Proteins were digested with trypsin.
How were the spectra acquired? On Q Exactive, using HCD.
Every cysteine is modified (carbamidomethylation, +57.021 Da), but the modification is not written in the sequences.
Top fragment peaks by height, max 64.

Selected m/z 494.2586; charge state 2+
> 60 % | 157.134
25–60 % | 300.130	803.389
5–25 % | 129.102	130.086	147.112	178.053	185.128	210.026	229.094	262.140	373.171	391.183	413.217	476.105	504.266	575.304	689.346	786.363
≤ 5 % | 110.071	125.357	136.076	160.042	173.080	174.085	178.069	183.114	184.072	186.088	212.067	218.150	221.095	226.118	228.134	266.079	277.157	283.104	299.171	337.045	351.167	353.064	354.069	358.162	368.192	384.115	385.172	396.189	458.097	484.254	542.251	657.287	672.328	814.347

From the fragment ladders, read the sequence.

Precursor m/z 494.2586, charge 2+, neutral mass 986.503 Da.

y-ion ladder, read starting at the C-terminus, from H2O plus a proton (19.018):
y1 147.112: +128.094 = K
y2 262.140: +115.028 = D
y3 391.183: +129.043 = E
y4 504.266: +113.083 = L/I
y5 575.304: +71.038 = A
y6 689.346: +114.042 = N
y7 803.389: +114.043 = N
MH+ exceeds the last y ion by 184.12, corresponding to tentatively A + L/I, order unknown

Series: b; read from: N-terminus; start: a proton (1.007):
b2 185.128: +184.121 = tentatively A + L/I, order unknown
b3 299.171: +114.043 = N
b4 413.217: +114.046 = N
b5 484.254: +71.037 = A

These steps get as far as <184.121>NNALEDK, leaving the gaps open. Read L as L or I.

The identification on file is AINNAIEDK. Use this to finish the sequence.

AI weighs 184.121, for the gap of 184.121.
Calculated mass 986.503 Da; observed 986.503 Da.

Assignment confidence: very high, 99%
Annotated peaks: {"y1+": 147.11, "y2+": 262.14, "y3+": 391.18, "y4+": 504.27, "y5+": 575.30, "y6+": 689.35, "y7+": 803.39, "b2+": 185.13, "b3+": 299.17, "b4+": 413.22, "b5+": 484.25, "y1-H2O+": 129.10, "y1-NH3+": 130.09, "y3-H2O+": 373.17, "y7-NH3+": 786.36, "b4-NH3+": 396.19, "a2+": 157.13, "int NA": 186.09, "int IN": 228.13, "int NN": 229.09, "int NNA": 300.13, "int IED": 358.16}